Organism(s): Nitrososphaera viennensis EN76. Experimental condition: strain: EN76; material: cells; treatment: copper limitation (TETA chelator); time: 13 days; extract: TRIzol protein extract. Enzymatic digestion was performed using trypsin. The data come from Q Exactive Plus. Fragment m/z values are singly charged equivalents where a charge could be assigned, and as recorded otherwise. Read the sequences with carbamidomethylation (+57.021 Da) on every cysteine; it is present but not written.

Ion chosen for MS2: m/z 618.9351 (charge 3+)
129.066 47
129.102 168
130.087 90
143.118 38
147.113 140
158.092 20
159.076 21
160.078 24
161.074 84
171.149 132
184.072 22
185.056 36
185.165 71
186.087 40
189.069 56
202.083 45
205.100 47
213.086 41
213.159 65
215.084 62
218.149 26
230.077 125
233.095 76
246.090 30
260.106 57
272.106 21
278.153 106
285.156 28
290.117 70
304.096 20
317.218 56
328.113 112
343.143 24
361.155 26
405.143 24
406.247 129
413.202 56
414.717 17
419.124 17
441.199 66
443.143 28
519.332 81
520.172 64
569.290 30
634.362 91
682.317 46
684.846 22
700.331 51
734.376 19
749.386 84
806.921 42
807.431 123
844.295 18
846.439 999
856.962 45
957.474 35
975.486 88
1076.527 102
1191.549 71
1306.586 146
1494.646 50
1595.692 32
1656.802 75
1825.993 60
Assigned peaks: 147.113 (y1 +K) | 278.153 (y2 +M) | 406.247 (y3 +K) | 519.332 (y4 +I) | 634.362 (y5 +D) | 749.386 (y6 +D) | 846.439 (y7 +P) | 975.486 (y8 +E) | 1076.527 (y9 +T) | 1191.549 (y10 +D) | 1306.586 (y11 +D) | 1494.646 (y13 +GM) | 1595.692 (y14 +T) | 129.066 (b2 +AG) | 260.106 (b3 +M) | 361.155 (b4 +T) | 129.102 (y1-H2O) | 130.087 (y1-NH3) | 414.717 (y7-H2O^2) | 957.474 (y8-H2O) | 343.143 (b4-H2O) | 159.076 (int(TG)) | 161.074 (int(GM-CO)) | 189.069 (int(GM)) | 205.100 (int(MT-CO)) | 213.086 (int(PD)) | 215.084 (int(MT-H2O)) | 233.095 (int(MT)) | 272.106 (int(GMT-H2O)) | 290.117 (int(GMT)) | 304.096 (int(GMD)) | 328.113 (int(PDD)) | 405.143 (int(TGMD)) | 419.124 (int(GMDD)) | 441.199 (int(PDDI)) | 569.290 (int(PDDIK)) | 700.331 (int(PDDIKM))
Assignment: AGMTGMDDTEPDDIKMK (almost certain, 99%)
Molecular formula: C74H123N19O30S3; Calculated mass: 1853.7845 Da; Share of listed intensity explained: 71%; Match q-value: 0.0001; Protein: Uncharacterized protein (NVIE_027300, A0A060HVE3); Measured neutral mass: 1853.783 Da; Order not shown by the fragments: A1-G2, G5-M6